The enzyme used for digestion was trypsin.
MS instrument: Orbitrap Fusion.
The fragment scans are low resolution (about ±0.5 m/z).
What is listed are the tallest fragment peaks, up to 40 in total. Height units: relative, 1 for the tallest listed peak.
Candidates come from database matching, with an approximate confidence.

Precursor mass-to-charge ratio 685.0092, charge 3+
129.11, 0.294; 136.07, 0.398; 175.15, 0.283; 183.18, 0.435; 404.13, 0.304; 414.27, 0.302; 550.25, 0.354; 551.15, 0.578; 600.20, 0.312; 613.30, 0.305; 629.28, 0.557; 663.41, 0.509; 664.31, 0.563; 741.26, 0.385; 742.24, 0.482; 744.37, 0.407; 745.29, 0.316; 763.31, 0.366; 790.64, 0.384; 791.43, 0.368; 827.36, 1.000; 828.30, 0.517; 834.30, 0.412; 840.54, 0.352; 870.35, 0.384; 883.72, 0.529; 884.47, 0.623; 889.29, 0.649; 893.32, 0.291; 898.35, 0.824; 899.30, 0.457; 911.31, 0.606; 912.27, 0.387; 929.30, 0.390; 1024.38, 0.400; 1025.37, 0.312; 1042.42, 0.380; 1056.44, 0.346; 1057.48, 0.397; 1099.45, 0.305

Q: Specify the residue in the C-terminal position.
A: K = lysine.

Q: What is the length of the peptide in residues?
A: 17 residues long.

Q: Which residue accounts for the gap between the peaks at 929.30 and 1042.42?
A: gap=113.12; residue=leucine or isoleucine (L/I); residue mass=113.08

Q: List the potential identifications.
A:
- FEHVDISTIIAYLM(+15.99)C(+57.02)PK (prob. 99%)

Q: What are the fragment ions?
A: 404.13 y3 | 551.15 y4 | 664.31 y5 | 827.36 y6 | 898.35 y7 | 613.30 y10^2 | 889.29 y15^2 | 741.26 b6 | 929.30 b8 | 1042.42 b9 | 129.11 y1-H2O | 136.07 immonium Y | 899.30 y7 M+1

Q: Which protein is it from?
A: FACT complex subunit spt16 (dre4, Q8IRG6, Drosophila melanogaster), residues 160 to 176.

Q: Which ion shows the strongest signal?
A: The signal at m/z 827.36 is annotated y6: the last 6 residues (YLMCPK), charge 1+.

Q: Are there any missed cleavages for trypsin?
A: No missed sites.

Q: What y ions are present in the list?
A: y3, y4, y5, y6, y7, y10 and y15.